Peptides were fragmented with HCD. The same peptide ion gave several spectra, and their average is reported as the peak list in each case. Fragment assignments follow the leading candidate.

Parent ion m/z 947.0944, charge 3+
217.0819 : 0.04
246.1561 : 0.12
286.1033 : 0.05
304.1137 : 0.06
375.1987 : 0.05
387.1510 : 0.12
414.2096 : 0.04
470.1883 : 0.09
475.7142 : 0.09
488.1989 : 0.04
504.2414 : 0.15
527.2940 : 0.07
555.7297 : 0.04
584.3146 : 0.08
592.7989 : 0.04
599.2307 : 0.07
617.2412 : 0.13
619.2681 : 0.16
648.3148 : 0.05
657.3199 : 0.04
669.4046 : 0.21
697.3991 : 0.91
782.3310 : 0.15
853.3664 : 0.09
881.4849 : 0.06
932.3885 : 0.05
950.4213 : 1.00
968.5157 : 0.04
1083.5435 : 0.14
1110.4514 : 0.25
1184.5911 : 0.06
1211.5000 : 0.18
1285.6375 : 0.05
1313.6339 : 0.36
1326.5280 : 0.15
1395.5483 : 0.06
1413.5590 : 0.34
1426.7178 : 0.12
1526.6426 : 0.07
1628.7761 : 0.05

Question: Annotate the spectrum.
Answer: y2 at 246.1561; y3 at 375.1987; y4 at 504.2414; y5 at 619.2681; y6 at 782.3310; y7 at 853.3664; y8 at 950.4213; y8(2+) at 475.7142; y9 at 1110.4514; y9(2+) at 555.7297; y10 at 1211.5000; y11 at 1326.5280; y12 at 1413.5590; y13 at 1526.6426; b3 at 414.2096; b4 at 527.2940; b5 at 584.3146; b6 at 697.3991; b8 at 881.4849; b9 at 968.5157; b10 at 1083.5435; b11 at 1184.5911; b11(2+) at 592.7989; b12 at 1313.6339; b12(2+) at 657.3199; b13 at 1426.7178; b15 at 1628.7761; y12-H2O at 1395.5483; b12-H2O(2+) at 648.3148; a6 at 669.4046; a12 at 1285.6375; DT internal at 217.0819; SDT-H2O internal at 286.1033; SDT internal at 304.1137; PSSD internal at 387.1510; PSSDT internal at 488.1989; PSSDTE internal at 617.2412

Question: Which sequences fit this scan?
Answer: REQLGLPSSDTEISDTC[+57.0215]PAYDEEAR (0.99)

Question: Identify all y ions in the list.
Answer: y2, y3, y4, y5, y6, y7, y8, y9, y10, y11, y12 and y13.

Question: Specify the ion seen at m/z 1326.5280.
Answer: m/z 1326.5280: y11, the last 11 residues (DTCPAYDEEAR), charge 1+.